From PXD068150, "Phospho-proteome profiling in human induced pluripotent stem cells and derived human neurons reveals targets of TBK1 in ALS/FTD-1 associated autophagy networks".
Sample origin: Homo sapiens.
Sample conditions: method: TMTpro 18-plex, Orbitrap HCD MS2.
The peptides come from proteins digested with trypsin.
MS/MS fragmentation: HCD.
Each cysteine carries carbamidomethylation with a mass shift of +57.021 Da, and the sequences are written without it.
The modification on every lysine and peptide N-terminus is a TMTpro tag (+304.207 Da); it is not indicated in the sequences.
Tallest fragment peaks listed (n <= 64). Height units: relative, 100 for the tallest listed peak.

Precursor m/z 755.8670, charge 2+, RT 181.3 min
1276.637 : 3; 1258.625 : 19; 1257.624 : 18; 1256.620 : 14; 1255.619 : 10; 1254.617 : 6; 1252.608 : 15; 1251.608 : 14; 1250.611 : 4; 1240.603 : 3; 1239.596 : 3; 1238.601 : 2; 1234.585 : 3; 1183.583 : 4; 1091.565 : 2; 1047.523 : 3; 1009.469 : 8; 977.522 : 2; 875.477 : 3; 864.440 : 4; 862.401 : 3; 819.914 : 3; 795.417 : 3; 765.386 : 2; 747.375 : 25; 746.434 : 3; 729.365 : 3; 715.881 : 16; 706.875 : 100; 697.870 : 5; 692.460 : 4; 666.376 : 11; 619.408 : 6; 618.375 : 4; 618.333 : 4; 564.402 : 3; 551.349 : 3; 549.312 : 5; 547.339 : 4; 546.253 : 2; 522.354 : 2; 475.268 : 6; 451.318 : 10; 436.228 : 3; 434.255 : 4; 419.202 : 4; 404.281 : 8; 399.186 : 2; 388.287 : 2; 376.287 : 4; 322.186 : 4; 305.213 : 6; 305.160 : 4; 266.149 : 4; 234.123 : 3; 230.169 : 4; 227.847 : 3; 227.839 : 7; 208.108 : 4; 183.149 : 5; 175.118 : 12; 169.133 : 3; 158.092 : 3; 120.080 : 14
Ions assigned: y1+ 175.118, y2+ 322.186, y3+ 436.228, y4+ 549.312, b1+ 404.281, b2+ 551.349, b3+ 666.376, b4+ 795.417, y1-NH3+ 158.092, y2-NH3+ 305.160, y3-NH3+ 419.202, y5-H3PO4+ 618.333, y6-H3PO4+ 747.375, y7-H3PO4+ 862.401, y8-H3PO4+ 1009.469, b5-H3PO4+ 864.440, b6-H3PO4+ 977.522, b7-H3PO4+ 1091.565, a1+ 376.287, precursor-H3PO4++ 706.875, imm. F 120.080, intact tag 305.213
Call: VFDES(+79.97)LNFR, 99%
Mods: phosphorylation on S5; Elemental formula: C59[13C]7H101N14[15N]2O22P; Calculated monoisotopic mass: 1509.7190 Da; Share of listed intensity explained: 49%; Cleavages seen: 8 of 8; Protein match: Centrosomal protein of 170 kDa (CEP170, Q5SW79); Protein positions: 1358-1366; Measured neutral mass: 1509.719 Da; Order not shown by the fragments: none